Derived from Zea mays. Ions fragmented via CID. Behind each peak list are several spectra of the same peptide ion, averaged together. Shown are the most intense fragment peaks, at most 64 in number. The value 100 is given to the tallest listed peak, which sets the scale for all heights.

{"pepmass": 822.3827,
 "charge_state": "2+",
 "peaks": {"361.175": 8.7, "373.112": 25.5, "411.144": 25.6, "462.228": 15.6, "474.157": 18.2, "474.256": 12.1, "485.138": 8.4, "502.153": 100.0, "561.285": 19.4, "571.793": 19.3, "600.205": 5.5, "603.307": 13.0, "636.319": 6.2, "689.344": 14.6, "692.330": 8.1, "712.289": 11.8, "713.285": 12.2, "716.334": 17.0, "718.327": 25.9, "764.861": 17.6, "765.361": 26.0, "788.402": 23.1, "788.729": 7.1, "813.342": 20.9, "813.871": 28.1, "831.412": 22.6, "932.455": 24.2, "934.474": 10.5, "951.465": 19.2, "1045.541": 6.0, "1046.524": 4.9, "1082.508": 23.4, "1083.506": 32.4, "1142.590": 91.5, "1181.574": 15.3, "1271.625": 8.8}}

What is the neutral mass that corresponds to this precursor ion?
1642.751 Da; that is (m/z − 1.00728) times 2.

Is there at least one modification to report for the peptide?
Yes, the peptide has carbamidomethylation on C3.

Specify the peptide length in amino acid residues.
Peptide length = 14 residues.

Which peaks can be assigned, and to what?
361.175 -> y3, 474.256 -> y4, 603.307 -> y5, 718.327 -> y6, 831.412 -> y7, 932.455 -> y8, 1045.541 -> y9, 1142.590 -> y10, 571.793 -> y10²⁺, 1271.625 -> y11, 636.319 -> y11²⁺, 716.334 -> y12²⁺, 764.861 -> y13²⁺, 373.112 -> b3, 502.153 -> b4, 712.289 -> b6, 813.342 -> b7, 474.157 -> a4, 813.871 -> p-NH3²⁺, 765.361 -> y13²⁺ M+1

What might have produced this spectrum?
DPC(+57.02)EPLTIDEIADR
Estimated probability: 0.99

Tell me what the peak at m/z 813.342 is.
At m/z 813.342 the ion is b7, which denotes the first 7 residues (DPCEPLT), charge 1+.

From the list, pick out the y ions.
y3, y4, y5, y6, y7, y8, y9, y10, y11, y12 and y13.